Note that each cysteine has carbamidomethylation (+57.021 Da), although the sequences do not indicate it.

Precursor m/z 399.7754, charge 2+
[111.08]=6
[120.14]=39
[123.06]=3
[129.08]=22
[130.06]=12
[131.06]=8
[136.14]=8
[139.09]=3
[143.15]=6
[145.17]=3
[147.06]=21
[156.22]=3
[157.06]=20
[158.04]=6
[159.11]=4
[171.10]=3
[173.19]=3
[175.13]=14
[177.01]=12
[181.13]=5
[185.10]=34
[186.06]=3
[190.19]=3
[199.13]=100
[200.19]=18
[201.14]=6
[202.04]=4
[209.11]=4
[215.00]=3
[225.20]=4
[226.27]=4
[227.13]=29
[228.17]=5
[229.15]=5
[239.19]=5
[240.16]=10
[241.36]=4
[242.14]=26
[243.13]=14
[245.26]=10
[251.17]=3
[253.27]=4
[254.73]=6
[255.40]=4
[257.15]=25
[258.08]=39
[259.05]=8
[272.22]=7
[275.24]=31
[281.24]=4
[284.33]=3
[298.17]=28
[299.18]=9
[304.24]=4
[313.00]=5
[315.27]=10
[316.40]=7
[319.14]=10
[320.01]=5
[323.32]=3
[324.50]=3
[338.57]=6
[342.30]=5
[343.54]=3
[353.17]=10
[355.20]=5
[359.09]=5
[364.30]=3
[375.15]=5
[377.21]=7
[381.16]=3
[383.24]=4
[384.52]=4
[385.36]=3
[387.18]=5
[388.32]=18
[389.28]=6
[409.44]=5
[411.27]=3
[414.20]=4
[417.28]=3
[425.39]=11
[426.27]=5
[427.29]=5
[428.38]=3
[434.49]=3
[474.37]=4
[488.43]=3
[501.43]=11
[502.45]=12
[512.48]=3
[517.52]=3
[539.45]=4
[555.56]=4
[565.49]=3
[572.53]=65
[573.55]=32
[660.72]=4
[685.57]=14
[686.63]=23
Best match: ILALLQK
Posterior probability: 0.99
Also possible: none close
Modified residues: none; Chemical formula: C38H71N9O9; Monoisotopic mass: 797.5375 Da; Precursor mass error: -1.5 ppm; Backbone bonds with an ion: 6 of 6; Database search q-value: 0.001
Peak labels: [(129.08, "y1-H2O"), (147.06, "y1"), (199.13, "a2"), (227.13, "b2"), (257.15, "y2-H2O"), (275.24, "y2"), (298.17, "b3"), (388.32, "y3"), (389.28, "y3 iso1"), (411.27, "b4"), (501.43, "y4"), (572.53, "y5"), (573.55, "y5 iso1"), (685.57, "y6")]

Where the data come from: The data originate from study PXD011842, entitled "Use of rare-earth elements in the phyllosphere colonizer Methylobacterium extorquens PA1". Species sampled: Methylorubrum extorquens PA1. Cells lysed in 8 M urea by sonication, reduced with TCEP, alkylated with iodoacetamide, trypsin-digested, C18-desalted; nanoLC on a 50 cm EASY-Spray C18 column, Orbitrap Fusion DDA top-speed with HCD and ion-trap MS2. Experimental condition: strain: PA1; material: bacterial cells. Proteins were subjected to digestion with trypsin. Fragmentation: HCD; instrument: Orbitrap Fusion. MS2 resolution: low (0.5 m/z tolerance).